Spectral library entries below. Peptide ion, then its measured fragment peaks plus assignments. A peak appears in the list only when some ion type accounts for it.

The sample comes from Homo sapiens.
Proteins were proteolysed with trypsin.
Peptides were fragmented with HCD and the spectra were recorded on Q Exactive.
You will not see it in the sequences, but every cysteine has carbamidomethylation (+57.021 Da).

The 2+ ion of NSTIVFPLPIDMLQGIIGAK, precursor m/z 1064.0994
183.149 20 int PL-CO
185.165 5 int IV-CO
187.145 11 int TI-CO
197.128 3 int TI-H2O
202.082 38 b(2)
211.145 13 int PL
213.160 8 int IV
215.139 12 int TI
219.150 5 int VF-CO
245.129 8 int FP
247.144 5 int VF
275.136 5 a(3)
275.171 12 y(3)
285.119 100 b(3)-H2O
299.172 7 int LQG
303.130 24 b(3)
314.207 7 int TIV
326.171 24 int PID
344.194 3 int VFP
388.257 13 y(4)
398.203 58 b(4)-H2O
416.212 17 b(4)
421.280 6 int PLPI
457.212 15 int PIDM
497.272 6 b(5)-H2O
498.257 5 b(5)-NH3
515.285 9 b(5)
536.311 7 int PLPID
558.361 17 y(6)
570.293 14 int PIDML
667.350 5 int PLPIDM
669.390 6 y(7)-NH3
686.420 12 y(7)
698.354 10 int PIDMLQ
799.500 8 y(8)
930.549 12 y(9)
1045.566 10 y(10)
1255.712 26 y(12)
1368.798 3 y(13)
1465.845 35 y(14)
1612.916 16 y(15)
Estimated confidence: near certain

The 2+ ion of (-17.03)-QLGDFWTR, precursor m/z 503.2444
158.092 13 y(1)-NH3
159.092 20 immonium W
175.119 71 y(1)
197.128 100 a(2)
225.124 52 b(2)
259.140 14 y(2)-NH3
276.167 86 y(2)
397.170 11 b(4)
462.245 70 y(3)
609.316 64 y(4)
781.370 13 y(6)
Estimated confidence: near certain